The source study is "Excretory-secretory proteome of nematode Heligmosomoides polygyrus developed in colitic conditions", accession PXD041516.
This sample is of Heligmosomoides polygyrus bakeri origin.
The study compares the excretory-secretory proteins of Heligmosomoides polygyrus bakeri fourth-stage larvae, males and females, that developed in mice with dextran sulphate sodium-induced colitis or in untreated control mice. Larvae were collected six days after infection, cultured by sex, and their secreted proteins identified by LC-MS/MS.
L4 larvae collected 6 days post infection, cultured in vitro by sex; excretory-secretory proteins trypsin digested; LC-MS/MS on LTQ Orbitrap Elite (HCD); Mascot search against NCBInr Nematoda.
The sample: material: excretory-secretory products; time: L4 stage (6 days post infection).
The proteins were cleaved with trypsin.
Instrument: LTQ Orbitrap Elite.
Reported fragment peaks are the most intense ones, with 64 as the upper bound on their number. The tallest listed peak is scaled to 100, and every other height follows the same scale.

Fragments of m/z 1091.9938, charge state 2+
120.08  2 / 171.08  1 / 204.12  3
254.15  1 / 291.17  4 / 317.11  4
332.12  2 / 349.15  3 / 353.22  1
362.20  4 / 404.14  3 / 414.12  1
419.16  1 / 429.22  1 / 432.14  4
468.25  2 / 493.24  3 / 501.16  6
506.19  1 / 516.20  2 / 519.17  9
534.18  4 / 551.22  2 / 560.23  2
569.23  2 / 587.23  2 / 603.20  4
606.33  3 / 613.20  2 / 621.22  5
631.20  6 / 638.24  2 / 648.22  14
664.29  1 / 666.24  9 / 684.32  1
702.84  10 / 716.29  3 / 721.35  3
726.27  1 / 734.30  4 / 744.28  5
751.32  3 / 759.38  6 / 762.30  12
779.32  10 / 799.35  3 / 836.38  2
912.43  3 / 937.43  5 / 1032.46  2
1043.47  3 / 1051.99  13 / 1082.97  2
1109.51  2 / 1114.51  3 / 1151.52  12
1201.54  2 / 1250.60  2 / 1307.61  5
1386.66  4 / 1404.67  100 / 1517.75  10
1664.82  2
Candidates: {"DSDNSFLPGVVDTDDLMASGK": 0.99}
Chemical formula: C91H143N23O37S; Calculated monoisotopic mass: 2181.9736 Da; Precursor mass error: -0.3 ppm; Share of listed intensity explained: 76%; Cleavages seen: 14 of 20; From protein: Transthyretin-like family protein (HPBE_LOCUS10974, A0A183FSN3); Protein's organism: Heligmosomoides polygyrus; Measured neutral mass: 2181.973 Da; Order not fixed by the main ion series: D1-N4, V11-D12, S19-K21
Annotated peaks: 291.17 y3; 362.20 y4; 493.24 y5; 606.33 y6; 721.35 y7; 836.38 y8; 937.43 y9; 1151.52 y11; 1250.60 y12; 1307.61 y13; 1404.67 y14; 702.84 y14 2+; 1517.75 y15; 759.38 y15 2+; 1664.82 y16; 432.14 b4; 519.17 b5; 666.24 b6; 779.32 b7; 1032.46 b10; 1386.66 y14-H2O; 414.12 b4-H2O; 501.16 b5-H2O; 648.22 b6-H2O; 762.30 b7-NH3; 1114.51 b11-NH3; 404.14 a4; 638.24 a6; 751.32 a7; 254.15 int. PGV; 317.11 int. SDN; 349.15 int. NSF; 353.22 int. PGVV; 468.25 int. PGVVD; 120.08 imm(F)